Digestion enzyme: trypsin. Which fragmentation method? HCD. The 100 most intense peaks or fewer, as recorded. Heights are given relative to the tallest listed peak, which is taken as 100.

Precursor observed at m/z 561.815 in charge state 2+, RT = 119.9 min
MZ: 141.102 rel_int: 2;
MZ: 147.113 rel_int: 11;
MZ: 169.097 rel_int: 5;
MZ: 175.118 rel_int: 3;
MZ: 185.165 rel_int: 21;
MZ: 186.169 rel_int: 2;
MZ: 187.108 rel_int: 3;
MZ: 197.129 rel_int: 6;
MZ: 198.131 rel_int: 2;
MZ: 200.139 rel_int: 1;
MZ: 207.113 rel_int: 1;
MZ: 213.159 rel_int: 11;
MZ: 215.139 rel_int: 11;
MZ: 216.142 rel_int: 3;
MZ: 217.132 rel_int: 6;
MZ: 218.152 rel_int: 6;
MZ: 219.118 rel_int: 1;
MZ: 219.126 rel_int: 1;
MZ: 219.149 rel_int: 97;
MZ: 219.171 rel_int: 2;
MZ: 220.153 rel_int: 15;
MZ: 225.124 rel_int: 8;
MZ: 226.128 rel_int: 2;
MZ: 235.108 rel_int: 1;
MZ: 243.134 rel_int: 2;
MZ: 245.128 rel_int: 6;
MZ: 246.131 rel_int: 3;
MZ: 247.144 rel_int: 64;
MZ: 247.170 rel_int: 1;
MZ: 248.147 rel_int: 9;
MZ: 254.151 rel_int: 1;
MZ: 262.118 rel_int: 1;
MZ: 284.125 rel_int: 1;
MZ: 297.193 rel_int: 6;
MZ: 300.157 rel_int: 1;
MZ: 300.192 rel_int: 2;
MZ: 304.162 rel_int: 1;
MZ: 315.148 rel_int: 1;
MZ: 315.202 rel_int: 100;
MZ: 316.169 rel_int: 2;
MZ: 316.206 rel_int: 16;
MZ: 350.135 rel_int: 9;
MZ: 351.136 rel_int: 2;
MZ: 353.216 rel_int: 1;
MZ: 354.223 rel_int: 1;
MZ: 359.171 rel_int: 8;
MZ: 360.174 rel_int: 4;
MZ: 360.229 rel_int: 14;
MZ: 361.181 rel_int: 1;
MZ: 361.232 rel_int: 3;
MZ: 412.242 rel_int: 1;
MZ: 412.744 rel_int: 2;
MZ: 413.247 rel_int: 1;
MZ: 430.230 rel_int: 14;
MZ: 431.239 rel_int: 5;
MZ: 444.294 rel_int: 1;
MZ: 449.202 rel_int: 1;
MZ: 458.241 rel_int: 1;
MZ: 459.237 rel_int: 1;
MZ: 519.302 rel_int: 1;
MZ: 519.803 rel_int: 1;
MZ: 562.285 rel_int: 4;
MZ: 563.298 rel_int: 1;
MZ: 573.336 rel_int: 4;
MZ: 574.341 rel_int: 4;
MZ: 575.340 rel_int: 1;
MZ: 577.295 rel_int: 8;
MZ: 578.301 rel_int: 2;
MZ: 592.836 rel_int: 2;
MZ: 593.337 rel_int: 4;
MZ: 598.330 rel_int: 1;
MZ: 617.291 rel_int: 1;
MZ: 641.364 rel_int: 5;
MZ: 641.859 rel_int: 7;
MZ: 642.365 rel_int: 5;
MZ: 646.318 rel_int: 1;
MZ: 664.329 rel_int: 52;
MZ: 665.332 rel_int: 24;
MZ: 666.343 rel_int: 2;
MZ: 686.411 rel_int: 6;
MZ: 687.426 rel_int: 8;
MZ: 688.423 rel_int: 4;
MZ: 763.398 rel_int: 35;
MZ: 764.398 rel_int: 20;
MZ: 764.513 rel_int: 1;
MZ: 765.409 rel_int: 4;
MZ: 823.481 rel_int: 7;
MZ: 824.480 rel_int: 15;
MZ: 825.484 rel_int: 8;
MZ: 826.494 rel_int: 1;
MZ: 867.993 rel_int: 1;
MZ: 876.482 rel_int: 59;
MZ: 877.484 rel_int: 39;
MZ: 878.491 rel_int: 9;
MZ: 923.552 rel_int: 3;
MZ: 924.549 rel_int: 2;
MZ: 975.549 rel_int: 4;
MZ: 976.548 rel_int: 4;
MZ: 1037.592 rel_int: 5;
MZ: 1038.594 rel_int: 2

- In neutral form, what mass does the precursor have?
  1121.615 Da, where the mass equals 2 times (m/z − 1.00728).

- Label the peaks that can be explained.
  147.113  y1 +K
218.152  y2 +A
315.202  y3 +P
430.230  y4 +D
577.295  y5 +F
664.329  y6 +S
763.398  y7 +V
876.482  y8 +L
975.549  y9 +V
247.144  b2 +FV
360.229  b3 +L
200.139  y2-H2O
297.193  y3-H2O
646.318  y6-H2O
219.149  a2
141.102  internal PA-CO
169.097  internal PA
185.165  internal VL-CO
187.108  internal VS
207.113  internal SF-CO
213.159  internal VL
235.108  internal SF
284.125  internal DPA
300.192  internal LVS
350.135  internal SFD
449.202  internal VSFD
186.169  internal VL-CO isotope
220.153  a2 isotope
248.147  b2 isotope
316.206  y3 isotope
351.136  internal SFD isotope
361.232  b3 isotope
578.301  y5 isotope
665.332  y6 isotope
764.398  y7 isotope
877.484  y8 isotope
878.491  y8 2nd isotope
976.548  y9 isotope

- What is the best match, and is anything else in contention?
  1. FVLVSFDPAK [very strong]
Probable second peptide in the scan: ELGVPFNVHLEVVAR [z=3] - y1 175.118, b2 243.134, b3 300.157, y4 444.294, y5 573.336, y7 823.481